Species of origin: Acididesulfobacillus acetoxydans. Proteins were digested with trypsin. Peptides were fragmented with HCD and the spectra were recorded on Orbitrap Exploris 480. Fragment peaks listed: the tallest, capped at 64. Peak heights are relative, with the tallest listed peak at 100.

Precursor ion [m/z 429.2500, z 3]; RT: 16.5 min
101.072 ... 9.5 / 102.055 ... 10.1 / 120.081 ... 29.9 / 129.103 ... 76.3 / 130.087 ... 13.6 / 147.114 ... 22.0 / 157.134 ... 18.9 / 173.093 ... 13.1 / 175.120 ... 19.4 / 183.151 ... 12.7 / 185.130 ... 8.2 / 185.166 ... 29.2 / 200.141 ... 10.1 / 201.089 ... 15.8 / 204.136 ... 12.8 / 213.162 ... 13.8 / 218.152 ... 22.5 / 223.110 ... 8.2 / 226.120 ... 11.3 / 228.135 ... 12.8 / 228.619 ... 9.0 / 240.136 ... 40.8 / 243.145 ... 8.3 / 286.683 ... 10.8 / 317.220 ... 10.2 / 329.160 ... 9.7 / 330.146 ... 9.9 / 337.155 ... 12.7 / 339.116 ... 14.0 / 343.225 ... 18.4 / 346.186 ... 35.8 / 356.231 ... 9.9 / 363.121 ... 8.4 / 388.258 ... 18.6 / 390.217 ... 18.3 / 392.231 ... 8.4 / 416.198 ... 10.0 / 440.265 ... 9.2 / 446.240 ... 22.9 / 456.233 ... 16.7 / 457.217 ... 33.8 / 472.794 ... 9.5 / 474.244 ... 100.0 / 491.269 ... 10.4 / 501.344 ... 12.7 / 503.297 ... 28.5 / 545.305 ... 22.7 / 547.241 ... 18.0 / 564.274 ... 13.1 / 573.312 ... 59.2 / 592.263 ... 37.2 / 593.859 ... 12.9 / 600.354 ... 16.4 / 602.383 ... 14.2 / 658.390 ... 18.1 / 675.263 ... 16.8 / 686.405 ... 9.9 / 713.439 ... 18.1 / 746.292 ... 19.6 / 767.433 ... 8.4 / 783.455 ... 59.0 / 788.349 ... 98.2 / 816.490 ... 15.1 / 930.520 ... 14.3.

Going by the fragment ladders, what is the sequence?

For the precursor at m/z 429.2500 in charge state 3+, the neutral mass is 1284.728 Da.

Reading the y ions from the C-terminus, with water plus a proton (19.018) as the start:
y1 175.120: +156.102 = R
y3 346.186: +171.066 = possibly G + N
y4 474.244: +128.058 = Q
y5 573.312: +99.068 = V
y6 686.405: +113.093 = L/I
y7 783.455: +97.050 = P
y8 930.520: +147.065 = F
Going from the last y ion to the whole peptide (MH+): 355.22 = an unread stretch

b series, N-terminal residue first, counted from a proton (1.007):
b2 228.135: +227.128 = possibly A + R, or L/I + N, or Q + V
b3 356.231: +128.096 = K
b4 503.297: +147.066 = F
b5 600.354: +97.057 = P
b6 713.439: +113.085 = L/I

These singly charged ions give only part of the sequence: (227.128 Da)KFPLVQ(171.066 Da)R. Each L may be isoleucine.

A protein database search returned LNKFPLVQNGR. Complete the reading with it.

The gap of 227.128 is LN, calculated 227.127.
The gap of 171.066 is NG, calculated 171.064.
Whole peptide: calculated 1284.730 Da, measured 1284.728.

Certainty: 90%
Annotation: 101.072 -> imm(Q), 120.081 -> imm(F), 175.120 -> y1, 200.141 -> a2, 228.135 -> b2, 243.145 -> b4-H2O^2, 329.160 -> y3-NH3, 346.186 -> y3, 356.231 -> b3, 390.217 -> int(NKF), 392.231 -> y7^2, 456.233 -> y4-H2O, 457.217 -> y4-NH3, 474.244 -> y4, 503.297 -> b4, 573.312 -> y5, 600.354 -> b5, 686.405 -> y6, 713.439 -> b6, 783.455 -> y7, 930.520 -> y8
Likely interfering peptide: VLEKDVTLAVAK, charge 3, m/z 429.27; its peaks: 147.114 -> y1, 213.162 -> b2, 218.152 -> y2, 317.220 -> y3, 388.258 -> y4, 501.344 -> y5, 816.490 -> y8